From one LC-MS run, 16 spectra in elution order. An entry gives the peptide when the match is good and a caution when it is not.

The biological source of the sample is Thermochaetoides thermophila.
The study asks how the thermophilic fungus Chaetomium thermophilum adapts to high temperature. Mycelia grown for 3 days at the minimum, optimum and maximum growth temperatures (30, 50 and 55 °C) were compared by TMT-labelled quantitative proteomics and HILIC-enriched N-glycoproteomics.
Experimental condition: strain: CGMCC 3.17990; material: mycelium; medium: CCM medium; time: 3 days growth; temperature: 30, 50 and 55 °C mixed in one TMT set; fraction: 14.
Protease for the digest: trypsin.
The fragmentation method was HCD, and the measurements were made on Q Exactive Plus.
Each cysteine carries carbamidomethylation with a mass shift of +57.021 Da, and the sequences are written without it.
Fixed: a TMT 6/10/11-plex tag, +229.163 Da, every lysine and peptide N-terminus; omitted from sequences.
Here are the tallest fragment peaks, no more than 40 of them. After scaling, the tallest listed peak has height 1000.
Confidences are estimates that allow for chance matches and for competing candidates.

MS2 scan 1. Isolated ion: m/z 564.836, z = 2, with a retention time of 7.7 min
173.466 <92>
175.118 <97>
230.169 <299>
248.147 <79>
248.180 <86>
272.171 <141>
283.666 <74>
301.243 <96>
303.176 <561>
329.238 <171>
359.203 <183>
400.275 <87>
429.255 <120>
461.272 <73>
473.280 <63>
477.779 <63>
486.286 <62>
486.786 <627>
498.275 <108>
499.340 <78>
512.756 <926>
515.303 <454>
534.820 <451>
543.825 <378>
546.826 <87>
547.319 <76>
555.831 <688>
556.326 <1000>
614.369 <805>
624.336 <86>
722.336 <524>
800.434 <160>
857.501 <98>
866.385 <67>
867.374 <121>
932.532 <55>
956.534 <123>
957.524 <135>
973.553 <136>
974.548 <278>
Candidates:
* VAVDSRPR: 0.99
Modified residues: only the fixed ones | Monoisotopic mass: 1127.6614 Da | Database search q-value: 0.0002
Fragment matches: prec-NH3 2+ (556.326); b4 (614.369); prec-H2O 2+ (555.831); y4 (515.303); intact tag (230.169); b1 (329.238); y7 (800.434); y2 (272.171); b6 2+ (429.255); y4-NH3 (498.275); b6 (857.501); y1 (175.118); a1 (301.243); b2 (400.275); b3 (499.340); b7 2+ (477.779)

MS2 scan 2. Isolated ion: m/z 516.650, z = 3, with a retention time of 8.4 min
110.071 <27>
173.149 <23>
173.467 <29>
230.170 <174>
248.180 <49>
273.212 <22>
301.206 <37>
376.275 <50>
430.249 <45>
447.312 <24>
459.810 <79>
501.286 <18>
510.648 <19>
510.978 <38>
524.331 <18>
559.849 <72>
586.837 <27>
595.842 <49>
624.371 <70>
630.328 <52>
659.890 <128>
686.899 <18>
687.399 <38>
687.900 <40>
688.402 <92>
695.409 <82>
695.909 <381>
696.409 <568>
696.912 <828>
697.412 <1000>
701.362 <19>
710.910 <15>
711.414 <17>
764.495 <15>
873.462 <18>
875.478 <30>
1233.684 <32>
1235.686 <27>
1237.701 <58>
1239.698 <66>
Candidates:
* AEAEANKK: 0.90
Modified residues: only the fixed ones | Monoisotopic mass: 1546.9287 Da | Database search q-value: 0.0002
Fragment matches: intact tag (230.170); y4 2+ (459.810); y6 2+ (559.849); y7 2+ (624.371); b4 (630.328); y1 (376.275); b2 (430.249); prec-NH3 3+ (510.978); b1 (301.206); b7 2+ (586.837); a1 (273.212); prec-H2O 3+ (510.648); b5 (701.362); y5 2+ (524.331); b3 (501.286)

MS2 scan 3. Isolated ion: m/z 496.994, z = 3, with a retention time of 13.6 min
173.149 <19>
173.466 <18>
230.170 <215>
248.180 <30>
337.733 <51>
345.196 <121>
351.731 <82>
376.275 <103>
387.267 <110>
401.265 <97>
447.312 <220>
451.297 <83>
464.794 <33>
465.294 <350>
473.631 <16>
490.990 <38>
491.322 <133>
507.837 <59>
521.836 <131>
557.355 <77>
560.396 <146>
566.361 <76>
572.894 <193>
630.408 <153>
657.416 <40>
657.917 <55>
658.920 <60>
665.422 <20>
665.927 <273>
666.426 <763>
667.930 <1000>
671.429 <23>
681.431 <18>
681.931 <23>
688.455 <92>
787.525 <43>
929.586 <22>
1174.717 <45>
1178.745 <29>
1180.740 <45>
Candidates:
* DKVQIAK: 0.99
Modified residues: only the fixed ones | Monoisotopic mass: 1487.9644 Da | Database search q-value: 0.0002
Fragment matches: b4 2+ (465.294); y2 (447.312); intact tag (230.170); y6 2+ (572.894); y3 (560.396); prec-NH3 3+ (491.322); b5 2+ (521.836); b1 (345.196); y1 (376.275); b3 2+ (401.265); y4 (688.455); b2 2+ (351.731); b6 2+ (557.355); y5 (787.525); prec-H2O 3+ (490.990); y4-NH3 (671.429); b4 (929.586)

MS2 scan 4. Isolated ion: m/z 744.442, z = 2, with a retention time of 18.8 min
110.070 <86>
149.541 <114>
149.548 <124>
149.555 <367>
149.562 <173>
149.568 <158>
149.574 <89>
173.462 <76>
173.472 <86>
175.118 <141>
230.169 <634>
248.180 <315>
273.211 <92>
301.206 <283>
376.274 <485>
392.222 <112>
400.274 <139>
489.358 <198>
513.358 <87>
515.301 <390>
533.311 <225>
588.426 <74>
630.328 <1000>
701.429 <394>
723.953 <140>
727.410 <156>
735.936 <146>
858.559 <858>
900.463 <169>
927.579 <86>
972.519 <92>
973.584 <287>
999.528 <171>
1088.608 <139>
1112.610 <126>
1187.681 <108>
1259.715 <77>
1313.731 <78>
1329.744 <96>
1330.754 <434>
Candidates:
* ALVAAAEEQK: 0.35
* AVLAAAEEQK: 0.20
* anything else: 0.45
Two adjacent residues could be the other way round.
Fragment matches (first sequence): intact tag (230.169); y1 (376.274); b1 (301.206); prec-NH3 2+ (735.936); b9 (1112.610); y9 (1187.681); a1 (273.211); b3 (513.358)

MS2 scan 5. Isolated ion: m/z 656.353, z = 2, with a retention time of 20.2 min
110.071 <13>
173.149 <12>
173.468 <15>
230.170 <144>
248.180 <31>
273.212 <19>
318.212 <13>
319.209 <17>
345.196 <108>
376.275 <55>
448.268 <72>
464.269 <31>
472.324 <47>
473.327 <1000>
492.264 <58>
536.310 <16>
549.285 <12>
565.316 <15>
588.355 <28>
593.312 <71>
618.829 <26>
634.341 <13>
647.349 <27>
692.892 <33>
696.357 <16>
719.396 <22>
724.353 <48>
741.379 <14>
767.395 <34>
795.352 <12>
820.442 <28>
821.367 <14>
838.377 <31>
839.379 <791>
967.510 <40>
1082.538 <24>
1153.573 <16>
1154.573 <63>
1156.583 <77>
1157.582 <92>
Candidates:
* DFTMDPK: 0.99
Modified residues: only the fixed ones | Monoisotopic mass: 1310.6946 Da | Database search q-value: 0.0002
Fragment matches: y2 (473.327); b5 (839.379); intact tag (230.170); b1 (345.196); b3 (593.312); b2 (492.264); y1 (376.275); b4 (724.353); y6 (967.510); a2 (464.269); y5 (820.442); y3 (588.355); prec-H2O 2+ (647.349); y4 (719.396); a4 (696.357); a3 (565.316); b5-H2O (821.367)

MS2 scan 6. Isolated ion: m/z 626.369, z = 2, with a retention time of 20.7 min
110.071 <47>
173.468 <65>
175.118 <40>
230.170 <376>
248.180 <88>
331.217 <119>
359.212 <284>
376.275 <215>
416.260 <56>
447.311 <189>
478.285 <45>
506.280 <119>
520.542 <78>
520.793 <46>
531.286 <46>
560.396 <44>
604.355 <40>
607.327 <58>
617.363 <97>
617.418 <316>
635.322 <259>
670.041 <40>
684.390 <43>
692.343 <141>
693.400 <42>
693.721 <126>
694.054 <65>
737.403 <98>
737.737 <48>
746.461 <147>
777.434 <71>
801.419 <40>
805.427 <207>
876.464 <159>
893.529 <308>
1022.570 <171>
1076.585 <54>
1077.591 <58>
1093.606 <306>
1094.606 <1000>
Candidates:
* EFEGLAK: 0.99
Modified residues: only the fixed ones | Monoisotopic mass: 1250.7276 Da | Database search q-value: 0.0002
Fragment matches: intact tag (230.170); y4 (617.418); y6 (893.529); b1 (359.212); b3 (635.322); y1 (376.275); b5 (805.427); y2 (447.311); b6 (876.464); y5 (746.461); b4 (692.343); a1 (331.217); b2 (506.280); prec-H2O 2+ (617.363); a5 (777.434); a3 (607.327); a2 (478.285); y3 (560.396)

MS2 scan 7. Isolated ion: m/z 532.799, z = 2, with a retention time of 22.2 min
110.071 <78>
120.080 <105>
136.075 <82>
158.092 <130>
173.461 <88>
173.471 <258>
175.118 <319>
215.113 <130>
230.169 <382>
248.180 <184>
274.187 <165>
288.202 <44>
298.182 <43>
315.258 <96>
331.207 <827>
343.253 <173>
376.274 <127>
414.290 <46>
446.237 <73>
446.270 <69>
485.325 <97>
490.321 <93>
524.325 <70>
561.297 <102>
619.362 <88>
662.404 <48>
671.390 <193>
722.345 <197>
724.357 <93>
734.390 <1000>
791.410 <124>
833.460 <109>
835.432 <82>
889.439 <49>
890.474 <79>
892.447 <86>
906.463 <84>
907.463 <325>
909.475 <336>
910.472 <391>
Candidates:
* IFEDVGR: 0.99
Modified residues: only the fixed ones | Monoisotopic mass: 1063.5865 Da | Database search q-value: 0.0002
Fragment matches: b4 (734.390); y3 (331.207); intact tag (230.169); y1 (175.118); y6 (722.345); b1 (343.253); y1-NH3 (158.092); y2-NH3 (215.113); b5 (833.460); Imm-F (120.080); a1 (315.258); b2 (490.321); b3 (619.362); b6 (890.474); y4 (446.237)

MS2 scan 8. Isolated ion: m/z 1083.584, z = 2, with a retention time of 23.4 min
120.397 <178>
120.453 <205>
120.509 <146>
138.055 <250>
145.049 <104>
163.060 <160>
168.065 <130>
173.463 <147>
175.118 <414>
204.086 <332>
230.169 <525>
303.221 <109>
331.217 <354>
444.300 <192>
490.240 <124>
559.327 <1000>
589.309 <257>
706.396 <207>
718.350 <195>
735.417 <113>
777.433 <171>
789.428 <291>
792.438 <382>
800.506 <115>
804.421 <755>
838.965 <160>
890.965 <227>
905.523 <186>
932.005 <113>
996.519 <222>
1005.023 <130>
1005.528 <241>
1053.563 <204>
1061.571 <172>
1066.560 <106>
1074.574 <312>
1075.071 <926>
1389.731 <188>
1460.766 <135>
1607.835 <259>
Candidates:
* TIDFAGQKEEVWER: 0.99
Modified residues: only the fixed ones | Monoisotopic mass: 2165.1523 Da | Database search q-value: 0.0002
Fragment matches: b3 (559.327); prec-NH3 2+ (1075.071); y11 2+ (804.421); intact tag (230.169); y1 (175.118); b1 (331.217); prec-H2O 2+ (1074.574); b10 2+ (789.428); y11 (1607.835); y4 (589.309); b13 2+ (996.519); b4 (706.396); y5 (718.350); b2 (444.300); y9 (1389.731); b5 (777.433); b11 2+ (838.965); y10 (1460.766); y3 (490.240); b12 2+ (932.005); a1 (303.221)

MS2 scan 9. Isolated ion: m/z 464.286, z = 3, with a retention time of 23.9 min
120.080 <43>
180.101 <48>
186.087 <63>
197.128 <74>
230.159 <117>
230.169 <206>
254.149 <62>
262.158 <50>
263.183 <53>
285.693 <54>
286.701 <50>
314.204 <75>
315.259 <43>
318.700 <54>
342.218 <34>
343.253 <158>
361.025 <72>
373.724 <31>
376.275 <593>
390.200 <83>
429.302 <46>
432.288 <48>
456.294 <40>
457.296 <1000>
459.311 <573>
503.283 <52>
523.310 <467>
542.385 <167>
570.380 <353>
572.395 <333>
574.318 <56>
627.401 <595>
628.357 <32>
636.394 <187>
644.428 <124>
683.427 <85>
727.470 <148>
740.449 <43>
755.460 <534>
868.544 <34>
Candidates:
* LNLGQLM(+15.99)K: 0.99
Modified residues: oxidation on M7 | Monoisotopic mass: 1389.8420 Da | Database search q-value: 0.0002
Fragment matches: b2 (457.296); b4 (627.401); y1 (376.275); y2-CH4SO (459.311); b5 (755.460); y2 (523.310); b3 (570.380); y3-CH4SO (572.395); intact tag (230.169); y3 (636.394); a3 (542.385); b1 (343.253); y2-CH4SO 2+ (230.159); internal-GQ (186.087); y3 2+ (318.700); y3-CH4SO 2+ (286.701); y2 2+ (262.158); a2 (429.302); a1 (315.259); b6 (868.544)

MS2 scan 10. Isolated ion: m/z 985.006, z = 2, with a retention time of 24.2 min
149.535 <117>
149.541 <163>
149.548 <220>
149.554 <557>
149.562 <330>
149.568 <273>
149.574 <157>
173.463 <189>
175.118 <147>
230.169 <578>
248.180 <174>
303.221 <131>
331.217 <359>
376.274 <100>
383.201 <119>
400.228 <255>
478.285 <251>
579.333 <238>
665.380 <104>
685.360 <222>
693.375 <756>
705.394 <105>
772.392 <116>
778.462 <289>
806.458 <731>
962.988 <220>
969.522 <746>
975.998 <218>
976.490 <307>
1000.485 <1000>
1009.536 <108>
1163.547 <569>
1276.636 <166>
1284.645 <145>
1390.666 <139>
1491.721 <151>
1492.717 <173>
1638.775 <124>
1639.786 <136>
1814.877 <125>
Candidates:
* TFTNIYPMSPSTPAGR: 0.99
Modified residues: only the fixed ones | Monoisotopic mass: 1967.9978 Da | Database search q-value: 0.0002
Fragment matches: y10 (1000.485); b4 (693.375); b6 (969.522); b5 (806.458); intact tag (230.169); y11 (1163.547); b1 (331.217); prec-NH3 2+ (976.490); a5 (778.462); y4 (400.228); b2 (478.285); b3 (579.333); y7 (685.360); prec-H2O 2+ (975.998); y14 13C (1492.717); y12 (1276.636); y14 (1491.721); y1 (175.118); b9 (1284.645); y13 (1390.666); y15 13C (1639.786); a1 (303.221); y15 (1638.775); y4-NH3 (383.201); y8 (772.392); a4 (665.380)

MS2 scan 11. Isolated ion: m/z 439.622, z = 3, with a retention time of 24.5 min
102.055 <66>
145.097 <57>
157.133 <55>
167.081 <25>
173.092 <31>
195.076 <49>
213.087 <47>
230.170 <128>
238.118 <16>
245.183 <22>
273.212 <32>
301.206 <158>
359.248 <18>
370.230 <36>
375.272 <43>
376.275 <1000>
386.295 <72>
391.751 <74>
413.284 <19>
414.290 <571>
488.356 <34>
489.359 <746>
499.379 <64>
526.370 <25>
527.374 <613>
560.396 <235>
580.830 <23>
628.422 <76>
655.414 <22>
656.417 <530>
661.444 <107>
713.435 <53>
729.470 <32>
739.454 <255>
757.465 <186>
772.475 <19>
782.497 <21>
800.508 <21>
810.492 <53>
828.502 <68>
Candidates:
* ALLETAIK: 0.99
Modified residues: only the fixed ones | Monoisotopic mass: 1315.8481 Da | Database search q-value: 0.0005
Fragment matches: y1 (376.275); y2 (489.359); b3 (527.374); b2 (414.290); b4 (656.417); b5-H2O (739.454); y3 (560.396); b5 (757.465); b1 (301.206); intact tag (230.170); y4 (661.444); a4 (628.422); a2 (386.295); b6 (828.502); Imm-E (102.055); a3 (499.379); internal-TA-CO (145.097); b6-H2O (810.492); a5 (729.470); a1 (273.212); internal-TA (173.092); y2 2+ (245.183); a6 (800.508); y5-H2O (772.475); y1-NH3 (359.248)

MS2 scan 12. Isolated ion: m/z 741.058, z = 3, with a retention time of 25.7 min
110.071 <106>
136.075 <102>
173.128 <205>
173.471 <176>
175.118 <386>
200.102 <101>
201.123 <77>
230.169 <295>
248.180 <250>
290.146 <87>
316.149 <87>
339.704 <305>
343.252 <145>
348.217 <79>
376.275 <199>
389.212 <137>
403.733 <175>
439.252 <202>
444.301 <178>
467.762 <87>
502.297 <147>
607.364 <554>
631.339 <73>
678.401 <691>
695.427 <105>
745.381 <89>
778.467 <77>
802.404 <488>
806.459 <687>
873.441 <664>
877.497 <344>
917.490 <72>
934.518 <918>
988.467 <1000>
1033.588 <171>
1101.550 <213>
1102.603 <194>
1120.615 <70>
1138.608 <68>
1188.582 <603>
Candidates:
* LTYAQAGVSIDAGNELVDR: 0.99
Modified residues: only the fixed ones | Monoisotopic mass: 2220.1589 Da | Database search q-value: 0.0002
Fragment matches: y9 (988.467); b7 (934.518); b4 (678.401); b5 (806.459); y8 (873.441); y11 (1188.582); b3 (607.364); y7 (802.404); y1 (175.118); b6 (877.497); intact tag (230.169); y10 (1101.550); internal-SI-CO (173.128); b9-H2O (1102.603); b2 (444.301); b8 (1033.588); y4 (502.297); b1 (343.252); y3 (389.212); Imm-Y (136.075); internal-AQ (200.102); y6 (745.381); internal-SID (316.149); y2 (290.146); a5 (778.467); internal-SI (201.123); y5 (631.339); b7-NH3 (917.490); b9 (1120.615)

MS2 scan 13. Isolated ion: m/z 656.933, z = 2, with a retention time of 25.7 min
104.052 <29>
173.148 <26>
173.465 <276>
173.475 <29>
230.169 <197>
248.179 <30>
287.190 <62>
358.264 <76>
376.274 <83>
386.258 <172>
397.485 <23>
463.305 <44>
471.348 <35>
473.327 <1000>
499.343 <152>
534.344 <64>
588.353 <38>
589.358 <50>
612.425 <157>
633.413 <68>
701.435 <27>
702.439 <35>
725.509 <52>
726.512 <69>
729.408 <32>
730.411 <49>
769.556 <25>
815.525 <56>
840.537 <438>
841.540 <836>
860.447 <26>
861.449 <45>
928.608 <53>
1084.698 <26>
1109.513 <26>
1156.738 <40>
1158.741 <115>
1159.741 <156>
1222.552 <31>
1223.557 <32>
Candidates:
* GVILLDPK: 0.99
Modified residues: only the fixed ones | Monoisotopic mass: 1311.8532 Da | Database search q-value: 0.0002
Fragment matches: y2 (473.327); b6 (840.537); intact tag (230.169); b2 (386.258); b4 (612.425); b3 (499.343); y1 (376.274); a2 (358.264); b1 (287.190); b5 (725.509); y3 (588.353); a3 (471.348); y4 (701.435)
Another precursor seems to contribute: IGNTGGMMDNIVASK [z=3] - y2 (463.305); y3 (534.344); y4 (633.413); b6 (729.408); b7 (860.447)

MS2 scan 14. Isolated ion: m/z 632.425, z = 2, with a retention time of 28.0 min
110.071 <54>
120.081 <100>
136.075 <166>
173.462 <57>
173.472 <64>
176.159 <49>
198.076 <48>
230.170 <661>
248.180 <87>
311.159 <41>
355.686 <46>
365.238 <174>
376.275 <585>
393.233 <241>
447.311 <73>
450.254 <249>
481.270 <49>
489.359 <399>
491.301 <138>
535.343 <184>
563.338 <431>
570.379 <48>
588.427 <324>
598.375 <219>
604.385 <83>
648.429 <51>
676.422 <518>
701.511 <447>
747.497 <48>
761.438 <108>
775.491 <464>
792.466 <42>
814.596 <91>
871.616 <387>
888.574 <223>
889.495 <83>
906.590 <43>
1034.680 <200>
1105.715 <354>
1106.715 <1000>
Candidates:
* YGILVIK: 0.99
Modified residues: only the fixed ones | Monoisotopic mass: 1262.8368 Da | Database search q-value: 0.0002
Fragment matches: intact tag (230.170); y1 (376.275); b4 (676.422); b5 (775.491); y4 (701.511); b3 (563.338); y2 (489.359); y6 (871.616); y3 (588.427); b2 (450.254); b1 (393.233); b6 (888.574); a3 (535.343); a1 (365.238); Imm-Y (136.075); y5 (814.596); a4 (648.429); a5 (747.497)

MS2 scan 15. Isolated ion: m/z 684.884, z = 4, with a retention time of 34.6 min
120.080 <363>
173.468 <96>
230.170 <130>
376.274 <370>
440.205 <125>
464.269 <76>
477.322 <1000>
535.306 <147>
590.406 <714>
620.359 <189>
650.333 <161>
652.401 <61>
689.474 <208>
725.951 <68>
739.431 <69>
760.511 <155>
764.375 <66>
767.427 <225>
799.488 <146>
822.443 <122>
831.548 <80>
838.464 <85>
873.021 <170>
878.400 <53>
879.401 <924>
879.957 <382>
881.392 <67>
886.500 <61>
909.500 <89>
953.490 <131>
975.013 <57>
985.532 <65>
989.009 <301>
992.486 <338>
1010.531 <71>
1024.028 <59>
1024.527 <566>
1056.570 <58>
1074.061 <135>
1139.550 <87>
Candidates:
* YAADNDLFFKDFAAVITK: 0.99
Modified residues: only the fixed ones | Monoisotopic mass: 2735.5143 Da | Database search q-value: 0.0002
Fragment matches: y2 (477.322); b6 (879.401); y3 (590.406); b14 2+ (1024.527); b11 2+ (879.957); y1 (376.274); Imm-F (120.080); b7 (992.486); b13 2+ (989.009); internal-FFKD (767.427); y4 (689.474); internal-FKD (620.359); y11 2+ (873.021); b4 (650.333); y5 (760.511); b3 (535.306); y10 2+ (799.488); b15 2+ (1074.061); b12 2+ (953.490); intact tag (230.170); b10 2+ (822.443); b8 (1139.550); y6 (831.548); b2 (464.269); y9 2+ (725.951); b5 (764.375); internal-FFK (652.401)

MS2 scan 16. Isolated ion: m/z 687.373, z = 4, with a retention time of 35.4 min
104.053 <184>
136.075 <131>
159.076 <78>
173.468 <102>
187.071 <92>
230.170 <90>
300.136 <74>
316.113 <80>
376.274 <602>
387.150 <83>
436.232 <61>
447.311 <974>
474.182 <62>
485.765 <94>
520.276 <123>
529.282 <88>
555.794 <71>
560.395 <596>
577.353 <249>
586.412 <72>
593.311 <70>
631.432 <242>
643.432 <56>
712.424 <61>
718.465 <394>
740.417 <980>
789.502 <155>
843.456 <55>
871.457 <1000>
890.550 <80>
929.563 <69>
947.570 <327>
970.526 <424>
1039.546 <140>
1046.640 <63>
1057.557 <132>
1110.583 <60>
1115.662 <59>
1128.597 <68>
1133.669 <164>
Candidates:
* LSFYMVSAGEEAVSVGTASALAK: 0.99
Modified residues: only the fixed ones | Monoisotopic mass: 2745.4665 Da | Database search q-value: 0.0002
Fragment matches: b5 (871.457); b4 (740.417); y2 (447.311); y1 (376.274); y3 (560.395); b6 (970.526); y5 (718.465); y8 (947.570); b3 (577.353); y4 (631.432); Imm-M (104.053); y10 (1133.669); y6 (789.502); b7-H2O (1039.546); b7 (1057.557); Imm-Y (136.075); internal-GE (187.071); intact tag (230.170); internal-AGEE (387.150); internal-GEE (316.113); y7 (890.550); internal-SA (159.076); y8-H2O (929.563); b8 (1128.597); y9 (1046.640); a4 (712.424); b8-H2O (1110.583); y10-H2O (1115.662)